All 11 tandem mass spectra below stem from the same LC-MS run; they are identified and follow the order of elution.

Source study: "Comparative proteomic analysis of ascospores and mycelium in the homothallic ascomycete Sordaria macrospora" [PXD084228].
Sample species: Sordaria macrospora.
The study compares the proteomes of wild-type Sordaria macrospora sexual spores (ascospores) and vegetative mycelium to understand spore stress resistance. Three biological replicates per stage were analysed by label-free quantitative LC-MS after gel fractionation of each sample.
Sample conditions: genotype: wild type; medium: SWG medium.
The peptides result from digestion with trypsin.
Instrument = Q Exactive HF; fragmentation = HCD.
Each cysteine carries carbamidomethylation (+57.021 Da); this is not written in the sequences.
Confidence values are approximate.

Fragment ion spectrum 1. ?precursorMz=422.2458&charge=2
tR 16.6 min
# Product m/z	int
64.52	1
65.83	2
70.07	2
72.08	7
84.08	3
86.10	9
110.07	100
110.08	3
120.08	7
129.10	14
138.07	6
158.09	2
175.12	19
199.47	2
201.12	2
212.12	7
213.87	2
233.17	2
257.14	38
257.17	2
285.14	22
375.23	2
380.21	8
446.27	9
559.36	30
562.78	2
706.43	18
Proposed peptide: HFIATVR
Chance of being right: 99%
Calculated mass: 842.4763 Da
Neutral mass: 842.477 Da
Ion assignments:
mz,ion
72.08,Imm-V
86.10,Imm-L/I
110.07,Imm-H
120.08,Imm-F
158.09,y1-NH3
175.12,y1
201.12,internal TV
257.14,a2
285.14,b2
375.23,y3
380.21,b3-H2O
446.27,y4
559.36,y5
706.43,y6

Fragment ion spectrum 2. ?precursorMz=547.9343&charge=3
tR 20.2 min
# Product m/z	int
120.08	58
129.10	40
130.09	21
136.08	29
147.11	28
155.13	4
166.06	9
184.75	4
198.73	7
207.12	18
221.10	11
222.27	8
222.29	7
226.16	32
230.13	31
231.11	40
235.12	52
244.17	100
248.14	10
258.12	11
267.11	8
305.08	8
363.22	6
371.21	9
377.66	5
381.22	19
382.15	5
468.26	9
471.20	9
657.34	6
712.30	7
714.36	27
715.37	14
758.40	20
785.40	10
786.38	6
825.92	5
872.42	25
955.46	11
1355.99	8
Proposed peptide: QFLPHM(ox)SAGFEHPK
Chance of being right: 99%
Calculated mass: 1640.7769 Da
Neutral mass: 1640.781 Da
Ion assignments:
mz,ion
120.08,Imm-F
129.10,y1-H2O
130.09,y1-NH3
147.11,y1
207.12,internal PH-CO
226.16,y2-H2O
235.12,internal PH
244.17,y2
248.14,a2
258.12,b2-H2O
267.11,internal EH
363.22,y3-H2O
371.21,b3-H2O
381.22,y3
382.15,internal PHM(ox)
468.26,b4-H2O
471.20,internal GFEH
657.34,y5
714.36,y6
785.40,y7
872.42,y8
955.46,y9-CH4SO

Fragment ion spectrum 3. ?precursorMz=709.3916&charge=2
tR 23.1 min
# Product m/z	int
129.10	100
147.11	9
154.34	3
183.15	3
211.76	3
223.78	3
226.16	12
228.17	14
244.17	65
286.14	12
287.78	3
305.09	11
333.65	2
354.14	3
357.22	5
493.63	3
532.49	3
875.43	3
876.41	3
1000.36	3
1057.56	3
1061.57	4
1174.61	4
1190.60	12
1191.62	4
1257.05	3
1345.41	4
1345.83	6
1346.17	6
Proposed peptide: VKEFEQNLSVPK
Chance of being right: 90%
Calculated mass: 1416.7613 Da
Neutral mass: 1416.769 Da
Ion assignments:
mz,ion
129.10,y1-H2O
147.11,y1
226.16,y2-H2O
228.17,b2
244.17,y2
357.22,b3
875.43,b7
1061.57,y9
1174.61,b10
1190.60,y10

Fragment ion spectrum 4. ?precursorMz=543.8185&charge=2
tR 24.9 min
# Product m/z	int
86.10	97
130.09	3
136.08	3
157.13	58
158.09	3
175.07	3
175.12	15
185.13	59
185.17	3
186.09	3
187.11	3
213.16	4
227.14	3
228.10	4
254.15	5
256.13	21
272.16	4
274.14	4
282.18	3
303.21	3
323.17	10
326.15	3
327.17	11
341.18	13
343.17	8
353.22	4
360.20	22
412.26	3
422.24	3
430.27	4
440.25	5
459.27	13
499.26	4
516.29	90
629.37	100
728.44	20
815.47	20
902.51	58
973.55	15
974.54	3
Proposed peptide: LASSVLGVGQR
Chance of being right: 99%
Calculated mass: 1085.6193 Da
Neutral mass: 1085.622 Da
Ion assignments:
mz,ion
86.10,Imm-L/I
157.13,a2
158.09,y1-NH3
175.07,internal SS
175.12,y1
185.13,b2
185.17,internal VL-CO
186.09,internal GQ
187.11,internal SV
213.16,internal VL
254.15,b3-H2O
256.13,internal SSV-H2O
272.16,b3
274.14,internal SSV
341.18,b4-H2O
343.17,y3-NH3
360.20,y3
440.25,b5-H2O
459.27,y4
499.26,y5-NH3
516.29,y5
629.37,y6
728.44,y7
815.47,y8
902.51,y9
973.55,y10

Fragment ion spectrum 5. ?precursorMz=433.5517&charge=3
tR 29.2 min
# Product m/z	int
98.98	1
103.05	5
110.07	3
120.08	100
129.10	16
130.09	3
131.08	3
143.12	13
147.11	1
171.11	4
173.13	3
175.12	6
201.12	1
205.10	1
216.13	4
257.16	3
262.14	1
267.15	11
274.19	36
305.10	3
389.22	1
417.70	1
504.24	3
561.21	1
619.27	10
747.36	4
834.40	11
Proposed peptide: FFGLSKDDDVR
Chance of being right: 98%
Calculated mass: 1297.6303 Da
Neutral mass: 1297.633 Da
Ion assignments:
mz,ion
120.08,Imm-F
143.12,internal GL-CO
171.11,internal GL
173.13,internal LS-CO
175.12,y1
201.12,internal LS
205.10,internal FG
216.13,internal SK
257.16,y2-NH3
267.15,a2
274.19,y2
389.22,y3
417.70,y7++
504.24,y4
619.27,y5
747.36,y6
834.40,y7

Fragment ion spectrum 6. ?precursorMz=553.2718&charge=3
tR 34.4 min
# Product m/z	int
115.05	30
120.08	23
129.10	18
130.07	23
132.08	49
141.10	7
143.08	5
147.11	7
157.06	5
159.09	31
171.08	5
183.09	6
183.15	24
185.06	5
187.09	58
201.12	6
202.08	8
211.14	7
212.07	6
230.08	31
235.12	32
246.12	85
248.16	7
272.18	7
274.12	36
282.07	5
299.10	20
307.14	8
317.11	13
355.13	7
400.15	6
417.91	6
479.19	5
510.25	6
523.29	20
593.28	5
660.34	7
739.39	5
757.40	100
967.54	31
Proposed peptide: SWDNSTPIPHFQTK
Chance of being right: 99%
Calculated mass: 1656.7896 Da
Neutral mass: 1656.794 Da
Ion assignments:
mz,ion
120.08,Imm-F
129.10,y1-H2O
147.11,y1
159.09,Imm-W
183.15,internal PI-CO
202.08,internal NS
211.14,internal PI
230.08,internal DN
235.12,internal PH
246.12,a2
248.16,y2
274.12,b2
299.10,internal DNS-H2O
317.11,internal DNS
510.25,internal PHFQ
523.29,y4
660.34,y5
739.39,y6-H2O
757.40,y6
967.54,y8

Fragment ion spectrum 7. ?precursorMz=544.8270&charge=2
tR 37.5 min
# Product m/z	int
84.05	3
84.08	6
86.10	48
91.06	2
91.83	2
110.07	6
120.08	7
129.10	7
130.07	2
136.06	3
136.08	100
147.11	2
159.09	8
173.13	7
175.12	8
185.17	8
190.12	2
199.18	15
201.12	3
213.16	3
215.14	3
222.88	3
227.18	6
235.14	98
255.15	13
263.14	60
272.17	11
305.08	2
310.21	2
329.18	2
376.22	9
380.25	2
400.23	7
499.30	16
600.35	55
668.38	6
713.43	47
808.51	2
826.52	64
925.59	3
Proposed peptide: YVLLTVQPR
Chance of being right: 99%
Calculated mass: 1087.6390 Da
Neutral mass: 1087.639 Da
Ion assignments:
mz,ion
84.05,Imm-Q-NH3
86.10,Imm-L/I
136.08,Imm-Y
173.13,internal TV-CO
175.12,y1
185.17,internal VL-CO
199.18,internal LL-CO
201.12,internal TV
213.16,internal VL
215.14,internal LT
227.18,internal LL
235.14,a2
255.15,y2-NH3
263.14,b2
272.17,y2
329.18,internal TVQ
376.22,b3
400.23,y3
499.30,y4
600.35,y5
713.43,y6
808.51,y7-H2O
826.52,y7
925.59,y8

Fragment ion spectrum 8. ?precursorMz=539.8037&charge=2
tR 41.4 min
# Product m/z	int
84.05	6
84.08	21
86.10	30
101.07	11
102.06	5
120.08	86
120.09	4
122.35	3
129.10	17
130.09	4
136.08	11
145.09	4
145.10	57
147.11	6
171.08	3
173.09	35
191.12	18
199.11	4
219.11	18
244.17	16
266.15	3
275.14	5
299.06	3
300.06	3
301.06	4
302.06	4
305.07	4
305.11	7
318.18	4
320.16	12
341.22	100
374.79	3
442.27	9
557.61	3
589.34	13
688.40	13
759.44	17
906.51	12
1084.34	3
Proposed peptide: TAFAVFTPPK
Chance of being right: 99%
Calculated mass: 1077.5859 Da
Neutral mass: 1077.593 Da
Ion assignments:
mz,ion
84.08,Imm-K-NH3
120.08,Imm-F
129.10,y1-H2O
130.09,y1-NH3
145.10,a2
147.11,y1
173.09,b2
191.12,internal AF-CO
199.11,internal TP
219.11,internal AF
244.17,y2
318.18,internal FAV
320.16,b3
341.22,y3
442.27,y4
589.34,y5
688.40,y6
759.44,y7
906.51,y8

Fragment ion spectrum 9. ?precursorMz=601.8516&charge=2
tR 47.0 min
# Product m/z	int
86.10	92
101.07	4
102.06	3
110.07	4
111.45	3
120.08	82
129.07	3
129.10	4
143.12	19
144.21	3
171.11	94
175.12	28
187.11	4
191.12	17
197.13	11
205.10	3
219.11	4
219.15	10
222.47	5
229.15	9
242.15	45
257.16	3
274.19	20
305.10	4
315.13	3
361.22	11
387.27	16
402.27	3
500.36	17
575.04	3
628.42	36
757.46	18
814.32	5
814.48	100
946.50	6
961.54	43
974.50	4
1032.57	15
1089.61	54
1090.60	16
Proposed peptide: IGAFGEQLIVR
Chance of being right: 99%
Calculated mass: 1201.6819 Da
Neutral mass: 1201.689 Da
Ion assignments:
mz,ion
86.10,Imm-L/I
101.07,Imm-Q
102.06,Imm-E
120.08,Imm-F
129.07,internal GA
143.12,a2
171.11,b2
175.12,y1
191.12,internal AF-CO
205.10,internal FG
219.11,internal AF
242.15,b3
257.16,y2-NH3
274.19,y2
315.13,internal GEQ
387.27,y3
500.36,y4
628.42,y5
757.46,y6
814.48,y7
961.54,y8
1089.61,y10

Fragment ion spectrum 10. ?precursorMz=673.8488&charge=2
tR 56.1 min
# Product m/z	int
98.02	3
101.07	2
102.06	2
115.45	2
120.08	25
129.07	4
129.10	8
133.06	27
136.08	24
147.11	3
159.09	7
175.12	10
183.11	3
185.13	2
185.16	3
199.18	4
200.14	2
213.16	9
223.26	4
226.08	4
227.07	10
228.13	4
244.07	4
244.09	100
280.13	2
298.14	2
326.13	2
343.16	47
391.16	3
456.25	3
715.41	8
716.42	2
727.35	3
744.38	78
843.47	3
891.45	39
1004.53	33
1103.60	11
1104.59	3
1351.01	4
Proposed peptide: DQVLFPSWQAR
Chance of being right: 99%
Calculated mass: 1345.6779 Da
Neutral mass: 1345.683 Da
Ion assignments:
mz,ion
101.07,Imm-Q
120.08,Imm-F
159.09,Imm-W
175.12,y1
185.16,internal VL-CO
200.14,internal QV-CO
213.16,internal VL
226.08,b2-H2O
227.07,b2-NH3
228.13,internal QV
244.09,b2
326.13,b3-NH3
343.16,b3
456.25,b4
727.35,y6-NH3
744.38,y6
891.45,y7
1004.53,y8
1103.60,y9

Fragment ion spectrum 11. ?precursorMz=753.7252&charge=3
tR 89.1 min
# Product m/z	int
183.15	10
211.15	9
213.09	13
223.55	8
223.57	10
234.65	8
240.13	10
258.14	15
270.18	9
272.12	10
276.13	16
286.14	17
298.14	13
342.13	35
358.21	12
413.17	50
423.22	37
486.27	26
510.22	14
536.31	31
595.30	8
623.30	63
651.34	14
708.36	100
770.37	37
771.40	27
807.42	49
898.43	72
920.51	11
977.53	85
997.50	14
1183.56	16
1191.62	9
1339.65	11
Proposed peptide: DPEAPIFQVADVGLVGDLFEK
Chance of being right: 98%
Calculated mass: 2258.1471 Da
Neutral mass: 2258.154 Da
Ion assignments:
mz,ion
183.15,internal PI-CO
211.15,internal PI
213.09,b2
258.14,y2-H2O
270.18,internal VGL
272.12,internal DVG
276.13,internal FQ
286.14,internal VAD
298.14,internal PEA
342.13,b3
358.21,internal PIF
413.17,b4
423.22,y3
486.27,internal PIFQ
510.22,b5
536.31,y4
623.30,b6
651.34,y5
708.36,y6
770.37,b7
807.42,y7
898.43,b8
920.51,y8
977.53,y9
997.50,b9
1183.56,b11
1191.62,y11
1339.65,b13